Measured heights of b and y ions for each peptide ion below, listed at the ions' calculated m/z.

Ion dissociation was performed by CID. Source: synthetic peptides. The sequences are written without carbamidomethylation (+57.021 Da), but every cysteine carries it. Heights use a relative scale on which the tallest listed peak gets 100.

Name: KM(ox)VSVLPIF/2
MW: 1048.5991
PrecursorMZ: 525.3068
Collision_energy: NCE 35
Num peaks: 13
166.086 7 y1
279.170 3 y2
337.699 1 b6(2+)
375.206 5 b3
376.223 77 y3
386.225 48 b7(2+)
442.767 31 b8(2+)
489.307 24 y4
561.307 24 b5
674.391 100 b6
675.408 31 y6
771.443 2 b7
884.527 28 b8

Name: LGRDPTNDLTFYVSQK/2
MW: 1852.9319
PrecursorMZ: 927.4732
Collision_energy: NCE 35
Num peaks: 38
327.214 5 b3
362.203 25 y3
435.209 2 b8(2+)
442.241 53 b4
461.272 15 y4
493.271 1 y8(2+)
539.294 3 b5
542.275 4 b10(2+)
550.785 3 y9(2+)
607.806 2 y10(2+)
615.809 7 b11(2+)
624.335 28 y5
640.341 8 b6
658.330 4 y11(2+)
697.341 15 b12(2+)
706.856 2 y12(2+)
746.875 10 b13(2+)
754.384 10 b7
764.370 2 y13(2+)
771.404 23 y6
790.391 3 b14(2+)
842.420 9 y14(2+)
854.420 18 b15(2+)
869.411 100 b8
870.931 10 y15(2+)
872.451 25 y7
982.495 22 b9
985.535 61 y8
1083.543 26 b10
1100.562 9 y9
1214.605 6 y10
1230.611 47 b11
1393.675 48 b12
1412.706 54 y12
1492.743 67 b13
1527.733 5 y13
1579.775 13 b14
1707.834 13 b15

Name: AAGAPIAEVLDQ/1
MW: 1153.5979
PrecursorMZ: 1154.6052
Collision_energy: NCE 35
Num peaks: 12
474.256 2 y4
481.277 10 b6
552.314 9 b7
603.298 3 y5
674.336 12 y6
681.357 22 b8
780.425 70 b9
884.472 76 y8
893.509 65 b10
955.509 7 y9
1008.536 100 b11
1012.531 17 y10

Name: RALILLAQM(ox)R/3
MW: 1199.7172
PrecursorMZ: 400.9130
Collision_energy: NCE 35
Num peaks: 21
175.119 4 y1
225.610 4 y3(2+)
227.660 2 b4(2+)
261.129 28 y4(2+)
284.202 18 b5(2+)
317.671 52 y5(2+)
322.154 15 y2
341.230 82 b3
374.213 14 y6(2+)
376.263 87 b7(2+)
440.292 7 b8(2+)
450.213 64 y3
454.314 39 b4
513.810 7 b9(2+)
521.250 97 y4
522.815 4 y9(2+)
567.398 100 b5
634.334 29 y5
680.482 30 b6
747.418 1 y6
751.519 2 b7

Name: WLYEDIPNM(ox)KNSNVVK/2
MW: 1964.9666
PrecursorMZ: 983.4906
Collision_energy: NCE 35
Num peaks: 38
300.171 2 b2
459.293 2 y4
463.234 3 b3
468.253 1 y8(2+)
525.274 4 y9(2+)
546.325 4 y5
573.800 5 y10(2+)
592.277 3 b4
630.342 6 y11(2+)
653.810 2 b10(2+)
660.367 10 y6
687.856 3 y12(2+)
707.304 24 b5
710.832 2 b11(2+)
752.377 4 y13(2+)
754.348 3 b12(2+)
788.462 7 y7
811.369 7 b13(2+)
820.388 30 b6
833.909 19 y14(2+)
860.904 14 b14(2+)
890.451 6 y15(2+)
910.438 8 b15(2+)
917.440 7 b7
935.498 6 y8
1049.541 13 y9
1146.594 100 y10
1178.519 8 b9
1259.678 34 y11
1306.614 7 b10
1374.705 10 y12
1420.657 2 b11
1503.747 4 y13
1507.689 3 b12
1621.732 2 b13
1666.811 3 y14
1720.800 6 b14
1819.868 3 b15

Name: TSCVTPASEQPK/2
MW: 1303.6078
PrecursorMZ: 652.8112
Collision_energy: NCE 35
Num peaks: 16
244.166 3 y2
349.118 8 b3
372.224 3 y3
448.186 16 b4
501.267 2 y4
549.234 25 b5
558.771 59 y10(2+)
588.299 5 y5
602.287 3 y11(2+)
717.324 4 b7
756.389 100 y7
857.436 77 y8
933.398 3 b9
956.505 21 y9
1061.457 8 b10
1116.535 4 y10